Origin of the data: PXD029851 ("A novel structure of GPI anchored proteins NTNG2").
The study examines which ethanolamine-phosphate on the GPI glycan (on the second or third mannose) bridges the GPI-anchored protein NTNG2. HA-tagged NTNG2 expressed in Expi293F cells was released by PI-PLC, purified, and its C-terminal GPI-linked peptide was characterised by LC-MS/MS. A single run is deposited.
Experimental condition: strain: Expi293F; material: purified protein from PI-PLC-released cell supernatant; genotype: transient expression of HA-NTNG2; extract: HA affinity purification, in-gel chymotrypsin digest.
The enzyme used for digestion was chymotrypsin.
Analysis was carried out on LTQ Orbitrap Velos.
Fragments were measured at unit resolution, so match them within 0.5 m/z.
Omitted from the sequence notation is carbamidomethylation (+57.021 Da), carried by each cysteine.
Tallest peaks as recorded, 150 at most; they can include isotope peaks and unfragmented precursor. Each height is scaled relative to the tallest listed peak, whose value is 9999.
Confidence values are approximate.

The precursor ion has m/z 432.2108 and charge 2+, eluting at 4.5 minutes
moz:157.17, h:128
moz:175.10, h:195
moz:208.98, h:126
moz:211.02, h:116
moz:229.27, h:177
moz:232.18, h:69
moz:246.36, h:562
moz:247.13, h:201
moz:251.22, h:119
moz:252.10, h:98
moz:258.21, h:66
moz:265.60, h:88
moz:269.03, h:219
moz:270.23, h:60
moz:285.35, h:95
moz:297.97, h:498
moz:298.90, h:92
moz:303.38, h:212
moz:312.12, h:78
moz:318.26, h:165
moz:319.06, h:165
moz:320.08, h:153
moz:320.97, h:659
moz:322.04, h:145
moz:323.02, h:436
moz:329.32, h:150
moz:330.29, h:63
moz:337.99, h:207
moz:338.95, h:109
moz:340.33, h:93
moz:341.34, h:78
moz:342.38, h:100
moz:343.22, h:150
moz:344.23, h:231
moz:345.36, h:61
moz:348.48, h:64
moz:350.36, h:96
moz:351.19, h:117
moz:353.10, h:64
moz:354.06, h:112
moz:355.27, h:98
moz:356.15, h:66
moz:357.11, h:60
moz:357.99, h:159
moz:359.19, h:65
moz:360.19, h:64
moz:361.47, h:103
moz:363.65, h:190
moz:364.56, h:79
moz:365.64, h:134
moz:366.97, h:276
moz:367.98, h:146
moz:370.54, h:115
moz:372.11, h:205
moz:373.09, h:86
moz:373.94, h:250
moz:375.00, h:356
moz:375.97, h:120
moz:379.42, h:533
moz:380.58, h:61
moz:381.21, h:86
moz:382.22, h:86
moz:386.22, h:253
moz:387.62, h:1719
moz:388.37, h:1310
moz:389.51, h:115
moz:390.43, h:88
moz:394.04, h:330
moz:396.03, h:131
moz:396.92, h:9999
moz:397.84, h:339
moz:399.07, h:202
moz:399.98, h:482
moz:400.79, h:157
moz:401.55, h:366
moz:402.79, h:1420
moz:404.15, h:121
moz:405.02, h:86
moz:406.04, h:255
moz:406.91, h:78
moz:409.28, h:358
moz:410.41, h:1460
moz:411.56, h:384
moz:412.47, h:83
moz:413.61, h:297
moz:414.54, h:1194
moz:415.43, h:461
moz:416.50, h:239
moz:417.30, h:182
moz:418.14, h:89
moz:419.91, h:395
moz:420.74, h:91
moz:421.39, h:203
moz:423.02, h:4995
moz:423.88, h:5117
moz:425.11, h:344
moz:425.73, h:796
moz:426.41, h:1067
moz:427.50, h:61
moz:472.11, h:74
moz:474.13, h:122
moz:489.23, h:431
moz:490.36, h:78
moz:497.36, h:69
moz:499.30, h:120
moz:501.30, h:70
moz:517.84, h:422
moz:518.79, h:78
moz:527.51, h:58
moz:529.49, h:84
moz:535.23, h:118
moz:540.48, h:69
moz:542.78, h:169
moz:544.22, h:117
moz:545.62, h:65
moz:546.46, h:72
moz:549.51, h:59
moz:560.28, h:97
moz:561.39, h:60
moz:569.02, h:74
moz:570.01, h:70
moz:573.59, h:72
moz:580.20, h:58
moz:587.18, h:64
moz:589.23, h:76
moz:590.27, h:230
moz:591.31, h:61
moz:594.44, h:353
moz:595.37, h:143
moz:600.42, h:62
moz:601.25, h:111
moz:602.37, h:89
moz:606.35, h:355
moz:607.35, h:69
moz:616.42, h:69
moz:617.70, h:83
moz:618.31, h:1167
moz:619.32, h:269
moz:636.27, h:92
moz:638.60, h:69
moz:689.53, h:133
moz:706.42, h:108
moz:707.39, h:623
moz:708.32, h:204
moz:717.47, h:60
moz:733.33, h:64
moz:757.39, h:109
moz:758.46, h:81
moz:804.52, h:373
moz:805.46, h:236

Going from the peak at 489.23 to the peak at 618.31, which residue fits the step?
The gap equals 129.08 and corresponds to glutamate (E), which has a residue mass of 129.04.

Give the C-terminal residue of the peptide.
Residue: alanine (A).

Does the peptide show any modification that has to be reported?
Modifications to report: none.

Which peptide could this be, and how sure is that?
1) RTACERA [almost certain, 99%]

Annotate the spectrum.
246.36 is y2 | 387.62 is b6^2 | 423.02 is precursor-H2O^2 | 489.23 is b4 | 490.36 is b4 isotope | 606.35 is y5 | 607.35 is y5 isotope | 618.31 is b5 | 619.32 is b5 isotope | 707.39 is y6 | 708.32 is y6 isotope

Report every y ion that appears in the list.
y2, y5 and y6.